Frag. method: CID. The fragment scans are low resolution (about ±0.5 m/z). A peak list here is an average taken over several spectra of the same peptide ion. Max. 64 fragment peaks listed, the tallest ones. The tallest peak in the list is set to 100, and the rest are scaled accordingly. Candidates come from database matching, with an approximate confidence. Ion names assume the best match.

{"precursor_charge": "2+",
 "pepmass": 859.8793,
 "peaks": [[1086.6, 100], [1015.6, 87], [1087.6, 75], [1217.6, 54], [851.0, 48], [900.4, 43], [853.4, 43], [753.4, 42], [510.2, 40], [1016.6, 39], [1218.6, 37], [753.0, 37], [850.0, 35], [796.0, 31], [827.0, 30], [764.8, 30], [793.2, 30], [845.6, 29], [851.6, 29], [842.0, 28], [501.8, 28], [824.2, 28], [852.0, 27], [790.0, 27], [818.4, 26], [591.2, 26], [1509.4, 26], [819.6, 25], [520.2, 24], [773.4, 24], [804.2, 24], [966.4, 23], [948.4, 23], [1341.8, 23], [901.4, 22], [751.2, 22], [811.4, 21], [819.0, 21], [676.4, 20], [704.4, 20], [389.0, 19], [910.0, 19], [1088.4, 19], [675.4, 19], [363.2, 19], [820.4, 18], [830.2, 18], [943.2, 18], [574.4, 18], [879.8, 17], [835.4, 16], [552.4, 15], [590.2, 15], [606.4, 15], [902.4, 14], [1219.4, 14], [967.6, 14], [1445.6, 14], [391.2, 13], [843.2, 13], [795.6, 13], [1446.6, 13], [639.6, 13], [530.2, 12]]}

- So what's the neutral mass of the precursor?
  1717.744 Da, where the mass equals 2 times (m/z − 1.00728).

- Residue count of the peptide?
  A total of 14 residues.

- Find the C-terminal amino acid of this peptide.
  Arginine [R].

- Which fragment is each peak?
  y3 at 363.2 | b3 at 389.0 | y4 at 510.2 | a6 at 676.4 | b6 at 704.4 | y6 at 753.4 | parent-H2O++ at 851.0 | y7 at 900.4 | y7 isotope at 901.4 | b8-H2O at 948.4 | b8 at 966.4 | b8 isotope at 967.6 | y8 at 1015.6 | y8 isotope at 1016.6 | y9 at 1086.6 | y9 isotope at 1087.6 | y10 at 1217.6 | y10 isotope at 1218.6 | y12 at 1445.6 | y12 isotope at 1446.6

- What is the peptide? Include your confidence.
  IC[Carbamidomethyl]DLMADFNEFSTR
Conf.: confident, 99%

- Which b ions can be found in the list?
  b3, b6 and b8.

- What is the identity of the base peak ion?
  The peak at m/z 1086.6 is the ion y9, which here means the last 9 residues (ADFNEFSTR), charge 1+.

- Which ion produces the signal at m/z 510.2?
  At m/z 510.2: y4, corresponding to the last 4 residues (FSTR), charge 1+.

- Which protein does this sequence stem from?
  Adenylosuccinate synthetase isozyme 1 (adss1, Q6NSN5), residues 181 to 194.